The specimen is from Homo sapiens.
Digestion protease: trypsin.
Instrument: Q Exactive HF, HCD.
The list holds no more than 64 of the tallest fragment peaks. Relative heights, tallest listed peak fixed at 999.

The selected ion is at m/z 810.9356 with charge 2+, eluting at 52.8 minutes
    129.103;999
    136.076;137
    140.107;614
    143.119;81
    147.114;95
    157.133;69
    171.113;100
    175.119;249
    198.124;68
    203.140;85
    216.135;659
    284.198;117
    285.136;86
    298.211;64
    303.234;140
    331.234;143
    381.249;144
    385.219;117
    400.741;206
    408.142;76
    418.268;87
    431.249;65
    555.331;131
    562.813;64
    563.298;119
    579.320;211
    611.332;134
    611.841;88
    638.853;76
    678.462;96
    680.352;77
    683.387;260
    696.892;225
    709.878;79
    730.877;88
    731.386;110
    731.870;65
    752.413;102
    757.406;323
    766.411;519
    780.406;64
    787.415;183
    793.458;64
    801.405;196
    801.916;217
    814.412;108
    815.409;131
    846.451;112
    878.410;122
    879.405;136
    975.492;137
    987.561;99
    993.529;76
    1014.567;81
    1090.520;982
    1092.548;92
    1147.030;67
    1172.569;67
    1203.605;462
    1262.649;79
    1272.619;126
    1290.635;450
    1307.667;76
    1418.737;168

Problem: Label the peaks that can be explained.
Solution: 136.076: Y immonium; 203.140: y2; 331.234: y3; 385.219: b3; 408.142: YED internal; 418.268: y4; 555.331: b5; 683.387: b6; 757.406: y7-18; 766.411: b13^2; 846.451: b7; 975.492: b8; 1090.520: b9; 1203.605: b10; 1262.649: a11; 1272.619: b11-18; 1290.635: b11; 1418.737: b12

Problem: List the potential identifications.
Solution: RVEGIQYEDISKLA
Match probability: 99%

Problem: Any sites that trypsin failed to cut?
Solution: Cleavage did not occur after R1 and K12; the total is 2.

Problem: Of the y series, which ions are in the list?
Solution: y2, y3 and y4.